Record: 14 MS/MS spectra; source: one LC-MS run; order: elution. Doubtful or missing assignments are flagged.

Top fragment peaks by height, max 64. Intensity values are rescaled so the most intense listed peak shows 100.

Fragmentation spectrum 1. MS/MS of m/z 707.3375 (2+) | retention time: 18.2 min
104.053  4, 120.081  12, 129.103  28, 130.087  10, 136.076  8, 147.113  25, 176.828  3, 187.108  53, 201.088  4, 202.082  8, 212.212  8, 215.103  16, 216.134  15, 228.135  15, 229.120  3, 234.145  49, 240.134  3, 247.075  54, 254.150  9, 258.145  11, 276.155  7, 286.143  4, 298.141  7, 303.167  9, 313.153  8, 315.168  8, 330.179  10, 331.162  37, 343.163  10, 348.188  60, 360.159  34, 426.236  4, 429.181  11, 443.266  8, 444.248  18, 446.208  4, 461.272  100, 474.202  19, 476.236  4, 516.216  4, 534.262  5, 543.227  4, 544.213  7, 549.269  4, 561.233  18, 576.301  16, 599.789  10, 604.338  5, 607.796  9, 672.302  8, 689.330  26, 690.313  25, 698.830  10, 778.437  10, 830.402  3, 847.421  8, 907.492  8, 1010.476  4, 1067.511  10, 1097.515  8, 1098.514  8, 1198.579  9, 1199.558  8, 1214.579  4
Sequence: DVTSYNEKAEEK at M+1 (90%)
PTMs: none | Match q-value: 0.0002 | Protein's organism: Clostridioides difficile | Precursor neutral mass: 1412.660 Da (M+1 peak) | Order not shown by the fragments: D1-V2, N6-E7, A9-E10
Assignments: [(129.103, "y1-H2O"), (130.087, "y1-NH3"), (136.076, "imm. Y"), (147.113, "y1"), (187.108, "a2"), (215.103, "b2"), (258.145, "y2-H2O"), (276.155, "y2"), (298.141, "b3-H2O"), (476.236, "y4"), (549.269, "y9²⁺"), (599.789, "y10²⁺"), (604.338, "y5"), (830.402, "y7-NH3"), (847.421, "y7"), (1010.476, "y8"), (1097.515, "y9"), (1098.514, "y9 13C"), (1198.579, "y10")]

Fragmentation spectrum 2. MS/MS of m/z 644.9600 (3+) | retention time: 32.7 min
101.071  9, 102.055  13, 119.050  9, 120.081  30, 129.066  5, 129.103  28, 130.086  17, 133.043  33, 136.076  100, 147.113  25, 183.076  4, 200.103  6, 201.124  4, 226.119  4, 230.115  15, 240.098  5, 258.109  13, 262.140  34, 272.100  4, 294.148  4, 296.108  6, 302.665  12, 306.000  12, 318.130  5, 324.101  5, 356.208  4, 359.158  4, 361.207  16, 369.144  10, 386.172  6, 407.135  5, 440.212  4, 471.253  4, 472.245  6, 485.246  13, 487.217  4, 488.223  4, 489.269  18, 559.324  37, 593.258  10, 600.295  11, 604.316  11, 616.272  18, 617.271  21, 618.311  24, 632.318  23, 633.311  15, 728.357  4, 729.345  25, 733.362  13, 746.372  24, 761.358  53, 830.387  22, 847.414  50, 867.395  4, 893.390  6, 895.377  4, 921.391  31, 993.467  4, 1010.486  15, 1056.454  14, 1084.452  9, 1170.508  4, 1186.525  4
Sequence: AQREFEC[Carbamidomethyl]YTQEQVDK at M+2 (99%)
PTMs: carbamidomethylation on C7 | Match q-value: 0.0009 | Protein's organism: Clostridioides difficile | Precursor neutral mass: 1931.858 Da (M+2 peak) | Order not shown by the fragments: A1-Q2
Assignments: [(101.071, "imm. Q"), (102.055, "imm. E"), (120.081, "imm. F"), (129.103, "y1-H2O"), (130.086, "y1-NH3"), (133.043, "imm. C(cam)"), (136.076, "imm. Y"), (147.113, "y1"), (183.076, "b2-NH3"), (200.103, "b2"), (230.115, "internal TQ"), (240.098, "internal QE-H2O"), (258.109, "internal QE"), (262.140, "y2"), (296.108, "internal C[Carbamidomethyl]Y-CO"), (324.101, "internal C[Carbamidomethyl]Y"), (356.208, "b3"), (359.158, "internal TQE"), (361.207, "y3"), (471.253, "y4-H2O"), (472.245, "y4-NH3"), (485.246, "b4"), (487.217, "internal TQEQ"), (489.269, "y4"), (593.258, "b9²⁺"), (600.295, "y5-H2O"), (604.316, "a5"), (618.311, "y5"), (632.318, "b5"), (728.357, "y6-H2O"), (729.345, "y6-NH3"), (733.362, "a6"), (746.372, "y6"), (761.358, "b6"), (830.387, "y7-NH3"), (847.414, "y7"), (893.390, "a7"), (921.391, "b7"), (993.467, "y8-NH3"), (1010.486, "y8"), (1056.454, "a8"), (1084.452, "b8"), (1170.508, "y9")]

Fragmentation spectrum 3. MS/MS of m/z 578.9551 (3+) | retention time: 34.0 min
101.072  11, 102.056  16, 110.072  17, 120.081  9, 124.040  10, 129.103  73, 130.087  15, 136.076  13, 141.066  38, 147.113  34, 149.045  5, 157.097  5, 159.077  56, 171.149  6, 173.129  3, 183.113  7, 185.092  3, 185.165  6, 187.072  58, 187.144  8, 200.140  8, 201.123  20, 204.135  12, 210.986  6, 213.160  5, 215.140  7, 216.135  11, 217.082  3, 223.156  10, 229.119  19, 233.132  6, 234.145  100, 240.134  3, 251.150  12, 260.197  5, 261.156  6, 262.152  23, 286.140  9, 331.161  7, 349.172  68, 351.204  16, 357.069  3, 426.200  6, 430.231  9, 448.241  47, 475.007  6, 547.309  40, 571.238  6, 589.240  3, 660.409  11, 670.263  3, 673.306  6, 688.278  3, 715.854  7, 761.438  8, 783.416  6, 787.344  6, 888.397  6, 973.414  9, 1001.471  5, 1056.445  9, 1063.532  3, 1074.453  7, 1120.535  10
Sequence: GEVEAKDEDTLVVN[Deamidated]SK at M+1 (75%)
Precursor neutral mass: 1733.843 Da (M+1 peak)
Assignments: [(102.056, "imm. E"), (129.103, "y1-H2O"), (130.087, "y1-NH3"), (147.113, "y1"), (159.077, "a2"), (185.165, "internal LV-CO"), (187.072, "b2"), (187.144, "internal TL-CO"), (200.140, "internal AK"), (201.123, "internal EV-CO"), (213.160, "internal LV"), (215.140, "internal TL"), (216.135, "y2-H2O"), (217.082, "internal DT"), (229.119, "internal EV"), (234.145, "y2"), (286.140, "b3"), (331.161, "y3-H2O"), (349.172, "y3"), (430.231, "y4-H2O"), (448.241, "y4"), (547.309, "y5"), (715.854, "y13-H2O²⁺"), (761.438, "y7"), (973.414, "b9"), (1056.445, "b10-H2O"), (1074.453, "b10"), (1120.535, "y10")]

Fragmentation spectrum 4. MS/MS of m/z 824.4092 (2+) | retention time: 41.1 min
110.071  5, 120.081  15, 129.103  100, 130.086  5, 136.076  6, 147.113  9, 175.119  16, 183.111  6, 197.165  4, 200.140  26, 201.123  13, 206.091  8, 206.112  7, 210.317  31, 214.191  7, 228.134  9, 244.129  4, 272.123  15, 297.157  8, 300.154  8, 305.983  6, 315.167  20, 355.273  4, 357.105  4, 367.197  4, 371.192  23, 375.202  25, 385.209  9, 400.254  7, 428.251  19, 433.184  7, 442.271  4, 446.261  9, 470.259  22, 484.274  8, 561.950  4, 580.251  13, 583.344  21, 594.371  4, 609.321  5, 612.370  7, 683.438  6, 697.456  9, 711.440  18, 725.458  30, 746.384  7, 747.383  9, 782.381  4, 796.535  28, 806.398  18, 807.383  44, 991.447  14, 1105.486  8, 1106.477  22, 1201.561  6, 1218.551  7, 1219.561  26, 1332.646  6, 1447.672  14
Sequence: AKDILDEDHYGLEK at M+2 (99%)
PTMs: none | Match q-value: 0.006 | Protein's organism: Clostridioides difficile | Precursor neutral mass: 1646.804 Da (M+2 peak) | Order not shown by the fragments: A1-K2, D6-D8, G11-E13
Assignments: [(110.071, "imm. H"), (129.103, "y1-H2O"), (130.086, "y1-NH3"), (136.076, "imm. Y"), (147.113, "y1"), (183.111, "b2-NH3"), (200.140, "b2"), (297.157, "b3-H2O"), (315.167, "b3"), (400.254, "a4"), (428.251, "b4"), (446.261, "y4"), (609.321, "y5"), (746.384, "y6"), (747.383, "y6 13C"), (1105.486, "y9")]

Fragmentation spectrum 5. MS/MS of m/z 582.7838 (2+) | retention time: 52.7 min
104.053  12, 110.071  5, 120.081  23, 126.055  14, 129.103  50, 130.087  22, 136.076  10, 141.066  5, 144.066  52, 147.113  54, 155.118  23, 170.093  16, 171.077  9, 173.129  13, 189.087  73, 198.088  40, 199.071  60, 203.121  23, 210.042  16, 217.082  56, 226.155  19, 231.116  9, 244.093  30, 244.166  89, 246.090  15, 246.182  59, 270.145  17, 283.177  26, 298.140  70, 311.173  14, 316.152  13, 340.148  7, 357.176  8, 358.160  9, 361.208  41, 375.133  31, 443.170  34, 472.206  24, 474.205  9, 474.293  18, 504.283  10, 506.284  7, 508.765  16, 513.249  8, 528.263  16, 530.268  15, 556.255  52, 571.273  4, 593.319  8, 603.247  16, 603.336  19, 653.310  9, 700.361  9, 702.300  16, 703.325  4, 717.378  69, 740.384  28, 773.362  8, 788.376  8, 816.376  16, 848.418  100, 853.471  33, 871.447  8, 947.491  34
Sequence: DTVMNEIDVK at M+1 (99%)
PTMs: none | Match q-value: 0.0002 | Protein's organism: Clostridioides difficile | Precursor neutral mass: 1163.553 Da (M+1 peak) | Order not shown by the fragments: D1-T2
Assignments: [(104.053, "imm. M"), (129.103, "y1-H2O"), (130.087, "y1-NH3"), (147.113, "y1"), (189.087, "a2"), (199.071, "b2-H2O"), (203.121, "internal VM-CO"), (217.082, "b2"), (231.116, "internal VM"), (244.093, "internal NE"), (246.090, "internal MN"), (246.182, "y2"), (298.140, "b3-H2O"), (316.152, "b3"), (340.148, "internal EID-H2O"), (357.176, "internal NEI"), (358.160, "internal EID"), (361.208, "y3"), (375.133, "internal MNE"), (472.206, "internal NEID"), (474.205, "internal VMNE"), (474.293, "y4"), (603.336, "y5"), (717.378, "y6"), (848.418, "y7"), (947.491, "y8")]

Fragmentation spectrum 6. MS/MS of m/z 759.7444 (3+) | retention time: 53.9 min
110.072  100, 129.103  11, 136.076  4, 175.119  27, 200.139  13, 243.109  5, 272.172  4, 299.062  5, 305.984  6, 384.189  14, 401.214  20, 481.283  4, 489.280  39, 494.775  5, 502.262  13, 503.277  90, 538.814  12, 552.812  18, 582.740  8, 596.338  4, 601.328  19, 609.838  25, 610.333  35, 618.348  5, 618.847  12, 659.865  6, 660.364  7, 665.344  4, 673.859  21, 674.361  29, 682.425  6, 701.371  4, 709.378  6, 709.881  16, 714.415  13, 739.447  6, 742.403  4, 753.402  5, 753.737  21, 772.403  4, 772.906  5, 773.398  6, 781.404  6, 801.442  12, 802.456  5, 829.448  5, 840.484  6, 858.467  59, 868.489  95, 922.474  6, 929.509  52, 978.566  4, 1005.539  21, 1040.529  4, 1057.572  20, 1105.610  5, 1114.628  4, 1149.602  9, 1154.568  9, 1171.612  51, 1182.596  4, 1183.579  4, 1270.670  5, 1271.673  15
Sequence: ALREVLGEHVNQAGSLVTPER at M+2 (99%)
PTMs: none | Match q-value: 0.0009 | Protein's organism: Clostridioides difficile | Precursor neutral mass: 2276.211 Da (M+2 peak) | Order not shown by the fragments: A1-L6, P19-E20
Assignments: [(110.072, "imm. H"), (175.119, "y1"), (243.109, "internal NQ"), (384.189, "y3-NH3"), (401.214, "y3"), (502.262, "y4"), (503.277, "b9²⁺"), (552.812, "b10²⁺"), (601.328, "y5"), (609.838, "b11²⁺"), (665.344, "b12-NH3²⁺"), (673.859, "b12²⁺"), (674.361, "b12²⁺ 13C"), (682.425, "b6"), (709.378, "b13²⁺"), (709.881, "b13²⁺ 13C"), (714.415, "y6"), (739.447, "b7"), (753.402, "precursor-NH3³⁺"), (753.737, "precursor-NH3³⁺ 13C"), (772.403, "b15-H2O²⁺"), (772.906, "b15-NH3²⁺"), (781.404, "b15²⁺"), (801.442, "y7"), (829.448, "b16-NH3²⁺"), (858.467, "y8"), (868.489, "b8"), (929.509, "y9"), (1005.539, "b9"), (1040.529, "y10-NH3"), (1057.572, "y10"), (1154.568, "y11-NH3"), (1171.612, "y11"), (1270.670, "y12"), (1271.673, "y12 13C")]

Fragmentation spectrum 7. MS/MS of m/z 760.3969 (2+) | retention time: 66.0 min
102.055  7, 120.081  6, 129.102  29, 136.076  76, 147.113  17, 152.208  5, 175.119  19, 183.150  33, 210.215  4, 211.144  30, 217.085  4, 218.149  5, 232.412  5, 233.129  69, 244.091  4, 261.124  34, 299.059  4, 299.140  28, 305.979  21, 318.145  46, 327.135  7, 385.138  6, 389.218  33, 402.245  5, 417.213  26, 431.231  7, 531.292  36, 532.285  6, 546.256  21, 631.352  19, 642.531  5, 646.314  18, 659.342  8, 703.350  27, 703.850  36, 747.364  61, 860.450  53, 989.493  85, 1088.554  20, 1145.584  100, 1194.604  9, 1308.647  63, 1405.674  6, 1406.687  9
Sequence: IPYGVEITDENLR at M+1 (99%)
PTMs: none | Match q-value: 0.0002 | Protein's organism: Clostridioides difficile | Precursor neutral mass: 1518.779 Da (M+1 peak) | Order not shown by the fragments: N11-L12
Assignments: [(102.055, "imm. E"), (136.076, "imm. Y"), (175.119, "y1"), (183.150, "a2"), (211.144, "b2"), (233.129, "internal PY-CO"), (244.091, "internal EN"), (261.124, "internal PY"), (318.145, "internal PYG"), (402.245, "y3"), (417.213, "internal PYGV"), (431.231, "b4"), (531.292, "y4"), (546.256, "internal PYGVE"), (646.314, "y5"), (659.342, "b6"), (703.350, "y12²⁺"), (703.850, "y12²⁺ 13C"), (747.364, "y6"), (860.450, "y7"), (989.493, "y8"), (1088.554, "y9"), (1145.584, "y10"), (1308.647, "y11"), (1405.674, "y12"), (1406.687, "y12 13C")]

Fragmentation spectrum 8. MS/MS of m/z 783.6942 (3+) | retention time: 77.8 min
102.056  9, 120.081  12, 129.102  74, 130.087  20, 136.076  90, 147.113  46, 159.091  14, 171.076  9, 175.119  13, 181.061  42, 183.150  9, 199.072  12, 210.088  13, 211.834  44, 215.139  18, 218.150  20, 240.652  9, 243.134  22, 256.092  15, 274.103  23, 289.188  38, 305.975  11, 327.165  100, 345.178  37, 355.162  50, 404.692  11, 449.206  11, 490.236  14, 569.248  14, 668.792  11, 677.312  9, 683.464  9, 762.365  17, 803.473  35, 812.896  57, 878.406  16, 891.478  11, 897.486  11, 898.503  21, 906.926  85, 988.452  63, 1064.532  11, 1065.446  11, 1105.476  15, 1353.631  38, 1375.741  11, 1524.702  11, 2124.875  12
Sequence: ESGVYGMTGISSDFRDIEDAAK at M+1 (99%)
PTMs: none | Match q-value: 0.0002 | Protein's organism: Clostridioides difficile | Precursor neutral mass: 2348.061 Da (M+1 peak) | Order not shown by the fragments: E1-G3, G9-I10, S11-D13, F14-D19
Assignments: [(102.056, "a1"), (120.081, "imm. F"), (129.102, "y1-H2O"), (130.087, "y1-NH3"), (136.076, "imm. Y"), (147.113, "y1"), (199.072, "b2-H2O"), (215.139, "internal IE-CO"), (218.150, "y2"), (243.134, "internal IE"), (256.092, "b3-H2O"), (274.103, "b3"), (289.188, "y3"), (345.178, "internal GISS"), (355.162, "b4-H2O"), (668.792, "y12-NH3²⁺"), (677.312, "y12²⁺"), (762.365, "y14²⁺"), (812.896, "y15²⁺"), (878.406, "y16²⁺"), (906.926, "y17²⁺"), (988.452, "y18²⁺"), (1064.532, "y9"), (1353.631, "y12")]

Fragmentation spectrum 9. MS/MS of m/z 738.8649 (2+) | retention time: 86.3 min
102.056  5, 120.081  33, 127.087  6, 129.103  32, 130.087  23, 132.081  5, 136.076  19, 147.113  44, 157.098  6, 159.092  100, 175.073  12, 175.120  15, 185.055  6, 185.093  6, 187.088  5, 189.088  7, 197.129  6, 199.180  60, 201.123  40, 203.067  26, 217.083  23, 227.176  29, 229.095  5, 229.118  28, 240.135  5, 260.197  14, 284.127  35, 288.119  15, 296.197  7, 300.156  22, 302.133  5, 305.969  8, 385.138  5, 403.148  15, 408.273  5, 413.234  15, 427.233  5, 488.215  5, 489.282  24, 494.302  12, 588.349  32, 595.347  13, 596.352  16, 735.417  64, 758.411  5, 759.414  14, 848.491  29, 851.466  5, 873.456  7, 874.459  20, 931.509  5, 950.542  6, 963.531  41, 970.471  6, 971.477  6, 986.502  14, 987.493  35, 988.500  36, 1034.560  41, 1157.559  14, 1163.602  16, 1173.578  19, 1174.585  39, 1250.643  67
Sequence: DSVWNNYTSFLK at M+3 (35%); or DSVWNN[Deamidated]YTSFLK at M+2 (30%); or DSVWN[Deamidated]NYTSFLK at M+2 (20%)
Deamidation and a 13C precursor both add about 1 Da.
Protein's organism: Clostridioides difficile | Precursor neutral mass: 1475.715 Da (M+3 peak)
Assignments for the leading candidate: [(120.081, "imm. F"), (129.103, "y1-H2O"), (130.087, "y1-NH3"), (136.076, "imm. Y"), (147.113, "y1"), (159.092, "imm. W"), (175.073, "a2"), (185.055, "b2-H2O"), (203.067, "b2"), (260.197, "y2"), (284.127, "b3-H2O"), (302.133, "b3"), (488.215, "b4"), (494.302, "y4"), (595.347, "y5"), (596.352, "y5 13C"), (758.411, "y6"), (759.414, "y6 13C"), (986.502, "y8")]

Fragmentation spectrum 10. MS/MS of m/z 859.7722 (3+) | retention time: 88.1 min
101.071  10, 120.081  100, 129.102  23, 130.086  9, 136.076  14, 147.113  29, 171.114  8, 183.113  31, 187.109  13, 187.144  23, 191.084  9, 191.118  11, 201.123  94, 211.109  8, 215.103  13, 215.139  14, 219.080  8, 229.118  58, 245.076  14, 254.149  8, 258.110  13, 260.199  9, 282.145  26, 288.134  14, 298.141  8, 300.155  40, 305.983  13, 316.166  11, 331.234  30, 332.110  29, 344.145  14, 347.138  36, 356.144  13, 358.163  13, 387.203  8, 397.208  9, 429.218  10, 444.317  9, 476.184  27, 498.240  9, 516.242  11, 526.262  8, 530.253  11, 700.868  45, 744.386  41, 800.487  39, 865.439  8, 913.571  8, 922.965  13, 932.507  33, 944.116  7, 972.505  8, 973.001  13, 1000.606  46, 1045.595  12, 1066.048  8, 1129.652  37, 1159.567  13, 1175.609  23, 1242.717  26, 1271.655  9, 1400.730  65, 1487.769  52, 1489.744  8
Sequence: EVAFSVVDEISPEEIEESKQLAK at M+1 (99%)
PTMs: none | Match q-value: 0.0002 | Protein's organism: Clostridioides difficile | Precursor neutral mass: 2576.295 Da (M+1 peak) | Order not shown by the fragments: E1-V2, F4-V6, E9-I10, P12-E14, E16-Q20, L21-A22
Assignments: [(101.071, "imm. Q"), (120.081, "imm. F"), (129.102, "y1-H2O"), (130.086, "y1-NH3"), (147.113, "y1"), (171.114, "internal VA"), (187.109, "internal SV"), (201.123, "a2"), (211.109, "b2-H2O"), (215.103, "internal VD"), (229.118, "b2"), (245.076, "internal DE"), (282.145, "b3-H2O"), (300.155, "b3"), (331.234, "y3"), (344.145, "internal VDE"), (356.144, "internal PEE"), (358.163, "internal DEI"), (429.218, "b4-H2O"), (516.242, "b5-H2O"), (700.868, "y12²⁺"), (744.386, "y13²⁺"), (865.439, "y15²⁺"), (922.965, "y16²⁺"), (932.507, "y8"), (972.505, "y17²⁺"), (973.001, "y17²⁺ 13C"), (1045.595, "y9"), (1400.730, "y12"), (1487.769, "y13")]

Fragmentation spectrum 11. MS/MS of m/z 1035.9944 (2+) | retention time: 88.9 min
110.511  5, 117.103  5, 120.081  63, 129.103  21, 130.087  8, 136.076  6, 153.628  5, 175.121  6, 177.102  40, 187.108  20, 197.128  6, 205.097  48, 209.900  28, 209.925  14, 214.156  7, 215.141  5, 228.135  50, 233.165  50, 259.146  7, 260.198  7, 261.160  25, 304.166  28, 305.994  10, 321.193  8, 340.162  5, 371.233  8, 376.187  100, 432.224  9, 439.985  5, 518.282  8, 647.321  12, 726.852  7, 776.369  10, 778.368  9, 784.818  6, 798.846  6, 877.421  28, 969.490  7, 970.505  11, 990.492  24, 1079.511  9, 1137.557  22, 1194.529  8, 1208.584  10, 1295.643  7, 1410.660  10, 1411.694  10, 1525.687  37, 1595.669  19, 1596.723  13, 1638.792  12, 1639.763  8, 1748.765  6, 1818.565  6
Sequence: GFVQIDDSAFLTEEEELK at M+1 (90%)
PTMs: none | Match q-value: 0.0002 | Protein's organism: Clostridioides difficile | Precursor neutral mass: 2069.974 Da (M+1 peak) | Order not shown by the fragments: G1-F2, L17-K18
Assignments: [(120.081, "imm. F"), (129.103, "y1-H2O"), (130.087, "y1-NH3"), (177.102, "a2"), (197.128, "internal LT-H2O"), (205.097, "b2"), (215.141, "internal LT"), (228.135, "internal VQ"), (233.165, "internal FL-CO"), (260.198, "y2"), (261.160, "internal FL"), (304.166, "b3"), (371.233, "y3-H2O"), (432.224, "b4"), (518.282, "y4"), (647.321, "y5"), (776.369, "y6"), (877.421, "y7"), (990.492, "y8"), (1137.557, "y9"), (1208.584, "y10"), (1295.643, "y11"), (1410.660, "y12"), (1525.687, "y13"), (1638.792, "y14")]

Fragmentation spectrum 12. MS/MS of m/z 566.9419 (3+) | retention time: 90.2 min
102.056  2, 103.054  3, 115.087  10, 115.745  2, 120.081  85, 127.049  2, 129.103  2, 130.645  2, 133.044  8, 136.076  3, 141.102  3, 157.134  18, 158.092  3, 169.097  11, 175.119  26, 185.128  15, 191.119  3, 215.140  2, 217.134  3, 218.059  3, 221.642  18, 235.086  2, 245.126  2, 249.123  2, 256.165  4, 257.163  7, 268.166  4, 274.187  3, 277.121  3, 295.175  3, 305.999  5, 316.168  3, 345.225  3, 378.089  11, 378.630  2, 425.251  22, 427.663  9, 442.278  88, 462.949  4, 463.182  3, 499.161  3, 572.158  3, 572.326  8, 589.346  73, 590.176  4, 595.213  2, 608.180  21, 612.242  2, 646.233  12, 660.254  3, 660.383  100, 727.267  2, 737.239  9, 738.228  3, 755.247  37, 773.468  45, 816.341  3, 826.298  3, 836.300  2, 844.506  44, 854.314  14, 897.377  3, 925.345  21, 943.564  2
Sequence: C[Carbamidomethyl]GC[Carbamidomethyl]TEFVALAFPAVR at M+1 (99%)
PTMs: carbamidomethylation on C1 and carbamidomethylation on C3 | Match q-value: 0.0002 | Protein's organism: Clostridioides difficile | Precursor neutral mass: 1697.804 Da (M+1 peak) | Order not shown by the fragments: C1-G2, T4-E5
Assignments: [(102.056, "imm. E"), (120.081, "imm. F"), (133.044, "a1"), (141.102, "internal PA-CO"), (157.134, "internal AL-CO"), (158.092, "y1-NH3"), (169.097, "internal PA"), (175.119, "y1"), (185.128, "internal AL"), (218.059, "b2"), (221.642, "y4²⁺"), (249.123, "internal EF-CO"), (256.165, "internal ALA"), (257.163, "y2-NH3"), (268.166, "internal PAV"), (274.187, "y2"), (277.121, "internal EF"), (295.175, "y5²⁺"), (316.168, "internal AFP"), (345.225, "y3"), (378.089, "b3"), (425.251, "y4-NH3"), (442.278, "y4"), (572.326, "y5-NH3"), (589.346, "y5"), (590.176, "b5-H2O"), (608.180, "b5"), (660.383, "y6"), (737.239, "b6-H2O"), (755.247, "b6"), (773.468, "y7"), (836.300, "b7-H2O"), (844.506, "y8"), (854.314, "b7"), (925.345, "b8"), (943.564, "y9")]

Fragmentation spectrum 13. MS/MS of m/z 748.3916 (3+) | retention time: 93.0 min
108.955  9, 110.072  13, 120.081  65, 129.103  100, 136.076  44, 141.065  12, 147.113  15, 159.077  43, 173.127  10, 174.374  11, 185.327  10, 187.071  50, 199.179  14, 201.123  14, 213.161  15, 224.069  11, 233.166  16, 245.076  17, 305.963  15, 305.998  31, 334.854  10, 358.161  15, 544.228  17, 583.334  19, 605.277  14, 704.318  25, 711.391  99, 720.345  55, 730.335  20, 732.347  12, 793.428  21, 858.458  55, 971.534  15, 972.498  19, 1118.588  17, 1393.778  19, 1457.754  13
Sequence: DAIDEIKPEIM[Oxidation]LFGATHIGR at M+1 (90%)
PTMs: oxidation on M11 | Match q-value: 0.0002 | Protein's organism: Clostridioides difficile | Precursor neutral mass: 2242.153 Da (M+1 peak) | Order not shown by the fragments: D1-A2, I3-E5, P8-I10, G14-A15, T16-R20
Assignments: [(110.072, "imm. H"), (120.081, "imm. F"), (159.077, "a2"), (187.071, "b2"), (245.076, "internal DE"), (358.161, "internal IDE"), (544.228, "b5"), (583.334, "y5"), (711.391, "y7"), (793.428, "y14²⁺"), (858.458, "y8"), (971.534, "y9"), (1118.588, "y10"), (1457.754, "y13")]

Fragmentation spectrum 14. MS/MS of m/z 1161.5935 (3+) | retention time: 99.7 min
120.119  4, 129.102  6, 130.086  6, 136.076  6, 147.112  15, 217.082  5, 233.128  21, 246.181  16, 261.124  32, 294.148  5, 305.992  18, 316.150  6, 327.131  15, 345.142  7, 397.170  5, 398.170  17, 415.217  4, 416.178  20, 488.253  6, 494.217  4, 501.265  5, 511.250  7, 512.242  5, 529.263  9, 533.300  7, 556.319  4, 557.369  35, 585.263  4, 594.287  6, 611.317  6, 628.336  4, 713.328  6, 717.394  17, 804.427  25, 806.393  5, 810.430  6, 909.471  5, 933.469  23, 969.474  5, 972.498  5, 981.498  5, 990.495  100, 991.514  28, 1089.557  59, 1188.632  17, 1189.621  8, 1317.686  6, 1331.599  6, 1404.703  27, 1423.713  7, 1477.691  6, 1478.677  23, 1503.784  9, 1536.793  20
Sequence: ETNAIVTVEEHSIIGGLGSAVSEVVGESC[Carbamidomethyl]PTIVK at M+1 (99%)
PTMs: carbamidomethylation on C29 | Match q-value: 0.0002 | Protein's organism: Clostridioides difficile | Precursor neutral mass: 3481.759 Da (M+1 peak) | Order not shown by the fragments: E1-N3, T7-I13, G15-A20, P30-I32
Assignments: [(129.102, "y1-H2O"), (130.086, "y1-NH3"), (147.112, "y1"), (217.082, "internal SE"), (246.181, "y2"), (316.150, "internal VSE"), (327.131, "b3-H2O"), (345.142, "b3"), (398.170, "b4-H2O"), (415.217, "internal VSEV"), (416.178, "b4"), (501.265, "a5"), (511.250, "b5-H2O"), (512.242, "b5-NH3"), (529.263, "b5"), (557.369, "y5"), (628.336, "b6"), (717.394, "y6"), (804.427, "y7"), (810.430, "b8-H2O"), (933.469, "y8"), (972.498, "y9-H2O"), (981.498, "b20-NH3²⁺"), (990.495, "y9"), (1089.557, "y10"), (1188.632, "y11"), (1189.621, "y24-H2O²⁺"), (1317.686, "y12"), (1404.703, "y13"), (1423.713, "b13"), (1503.784, "y14"), (1536.793, "b14")]

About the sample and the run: Sample: Clostridioides difficile 630. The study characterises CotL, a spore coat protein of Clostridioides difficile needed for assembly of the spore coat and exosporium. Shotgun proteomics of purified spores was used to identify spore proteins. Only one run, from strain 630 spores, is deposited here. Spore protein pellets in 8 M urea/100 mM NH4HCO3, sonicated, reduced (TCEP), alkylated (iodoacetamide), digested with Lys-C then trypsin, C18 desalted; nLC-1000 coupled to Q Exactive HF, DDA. The sample: strain: 630; material: spores; extract: total spore proteins, urea 8 M. The peptides result from digestion with trypsin. Fragment spectra were generated by HCD and measured on Q Exactive HF.